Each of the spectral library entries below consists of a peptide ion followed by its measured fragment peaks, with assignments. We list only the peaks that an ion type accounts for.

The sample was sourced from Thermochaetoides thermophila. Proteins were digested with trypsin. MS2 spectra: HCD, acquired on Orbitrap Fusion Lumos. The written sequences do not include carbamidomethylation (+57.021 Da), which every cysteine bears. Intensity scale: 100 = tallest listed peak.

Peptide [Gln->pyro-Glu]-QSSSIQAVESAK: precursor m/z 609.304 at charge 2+
181.06 2 b2-18
199.07 6 b2
200.10 2 int(QA)
201.12 3 y2-17
218.15 11 y2
229.12 3 int(VE)
242.15 5 int(IQ)
268.09 5 b3-18
282.14 3 int(AVE-18)
286.10 3 b3
299.17 3 int(QAV)
300.16 3 int(AVE)
305.18 25 y3
313.19 2 int(IQA)
345.14 8 a4
355.12 44 b4-18
357.69 4 y7-18(2+)
373.14 22 b4
416.21 10 y4-18
423.24 3 y8(2+)
428.21 4 int(QAVE)
434.22 32 y4
458.22 14 a5
468.21 24 b5-18
486.22 10 b5
533.29 28 y5
586.28 2 a6
586.32 2 y6-18
604.33 73 y6
614.28 4 b6
685.31 13 b7
714.38 15 y7-18
715.36 56 y7-17
732.39 100 y7
845.47 19 y8
932.50 6 y9
ID confidence: almost certain, 99%

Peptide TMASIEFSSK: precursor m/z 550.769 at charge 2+
201.12 2 int(SI)
205.10 63 a2
233.10 30 b2
234.14 5 y2
243.13 2 int(IE)
286.12 2 b3-18
304.13 6 b3
321.18 12 y3
330.17 2 int(SIE)
373.15 2 b4-18
401.20 3 int(ASIE)
425.72 2 y8-18(2+)
468.25 13 y4
477.23 2 int(SIEF)
541.77 4 precursor-18(2+)
579.28 3 y5-18
597.29 12 y5
615.28 2 b6-18
710.37 8 y6
779.40 2 y7-18
797.40 32 y7
850.43 6 y8-18
868.44 100 y8
999.48 4 y9
ID confidence: almost certain, 99%